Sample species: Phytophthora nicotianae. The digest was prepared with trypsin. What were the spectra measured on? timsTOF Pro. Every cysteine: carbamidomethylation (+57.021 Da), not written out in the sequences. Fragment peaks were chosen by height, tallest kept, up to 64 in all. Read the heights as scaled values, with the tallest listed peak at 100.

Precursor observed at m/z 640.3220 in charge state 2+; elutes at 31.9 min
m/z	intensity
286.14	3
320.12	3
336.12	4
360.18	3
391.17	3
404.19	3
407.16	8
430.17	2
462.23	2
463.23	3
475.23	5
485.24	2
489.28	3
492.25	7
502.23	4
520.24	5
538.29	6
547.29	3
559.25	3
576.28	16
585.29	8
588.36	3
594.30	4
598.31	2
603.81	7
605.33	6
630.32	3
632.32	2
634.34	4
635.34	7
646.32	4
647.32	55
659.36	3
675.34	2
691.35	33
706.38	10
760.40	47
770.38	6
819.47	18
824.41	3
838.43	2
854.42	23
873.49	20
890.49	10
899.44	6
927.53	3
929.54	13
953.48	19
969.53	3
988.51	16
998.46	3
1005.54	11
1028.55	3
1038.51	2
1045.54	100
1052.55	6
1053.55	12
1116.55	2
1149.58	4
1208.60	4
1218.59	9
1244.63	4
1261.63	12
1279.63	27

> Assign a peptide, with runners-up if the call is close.
AYGDLLANWEK
Certainty: almost certain, 99%

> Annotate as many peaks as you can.
y9 1045.54 | y5 647.32 | y6 760.40 | parent 1279.63 | y7 873.49 | y8 988.51 | y4 576.28 | b4 407.16 | a5 492.25 | b5 520.24 | int. YGD 336.12 | y10 1208.60 | b5-H2O 502.23 | y4-NH3 559.25 | int. NWE 430.17 | y3 462.23

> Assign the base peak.
Ion: y9. m/z: 1045.54. Corresponds to the last 9 residues (GDLLANWEK), charge 1+.

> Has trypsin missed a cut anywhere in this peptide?
None present.